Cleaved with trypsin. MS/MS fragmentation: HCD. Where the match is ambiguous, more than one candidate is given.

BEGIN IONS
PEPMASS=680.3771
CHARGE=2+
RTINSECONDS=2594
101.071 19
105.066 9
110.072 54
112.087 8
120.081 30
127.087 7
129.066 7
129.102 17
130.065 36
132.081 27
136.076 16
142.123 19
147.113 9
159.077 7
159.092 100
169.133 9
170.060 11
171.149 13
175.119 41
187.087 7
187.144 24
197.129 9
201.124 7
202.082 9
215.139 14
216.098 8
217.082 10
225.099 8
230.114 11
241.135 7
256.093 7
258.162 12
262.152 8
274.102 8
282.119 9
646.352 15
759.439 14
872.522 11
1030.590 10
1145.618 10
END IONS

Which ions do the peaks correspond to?
101.07 → imm Q
112.09 → imm R-NH3
175.12 → y1
187.14 → a2
197.13 → b2-H2O
215.14 → b2
256.09 → int(TDG-H2O)
274.10 → int(TDG)
646.35 → y5
759.44 → y6
872.52 → y7
1030.59 → y9
1145.62 → y10

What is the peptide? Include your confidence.
ITDGTLLTQIER
Confidence: secure